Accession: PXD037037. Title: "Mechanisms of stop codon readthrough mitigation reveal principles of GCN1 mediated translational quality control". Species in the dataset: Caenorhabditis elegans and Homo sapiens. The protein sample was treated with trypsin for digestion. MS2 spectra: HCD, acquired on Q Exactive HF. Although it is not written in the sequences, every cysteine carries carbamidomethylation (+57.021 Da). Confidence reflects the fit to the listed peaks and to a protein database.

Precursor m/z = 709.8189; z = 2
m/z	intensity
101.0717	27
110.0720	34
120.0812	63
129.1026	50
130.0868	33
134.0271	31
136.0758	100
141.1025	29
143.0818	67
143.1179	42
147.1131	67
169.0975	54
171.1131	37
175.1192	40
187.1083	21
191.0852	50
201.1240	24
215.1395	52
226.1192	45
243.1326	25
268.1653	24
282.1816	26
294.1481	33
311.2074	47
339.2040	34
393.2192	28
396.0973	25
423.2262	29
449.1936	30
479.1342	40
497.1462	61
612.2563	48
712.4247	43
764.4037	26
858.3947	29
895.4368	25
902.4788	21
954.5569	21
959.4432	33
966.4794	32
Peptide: SMNNTDFSVFEK
Confidence in the match: 60%
Measured neutral mass: 1417.623 Da
Peak labels:
101.0717	27	?
110.0720	34	?
120.0812	63	Imm-F
129.1026	50	y1-H2O
130.0868	33	y1-NH3
134.0271	31	?
136.0758	100	?
141.1025	29	?
143.0818	67	?
143.1179	42	?
147.1131	67	y1
169.0975	54	?
171.1131	37	?
175.1192	40	?
187.1083	21	?
191.0852	50	a2
201.1240	24	?
215.1395	52	?
226.1192	45	?
243.1326	25	?
268.1653	24	?
282.1816	26	?
294.1481	33	?
311.2074	47	?
339.2040	34	?
393.2192	28	?
396.0973	25	?
423.2262	29	y3
449.1936	30	?
479.1342	40	?
497.1462	61	?
612.2563	48	?
712.4247	43	?
764.4037	26	?
858.3947	29	?
895.4368	25	?
902.4788	21	?
954.5569	21	?
959.4432	33	?
966.4794	32	?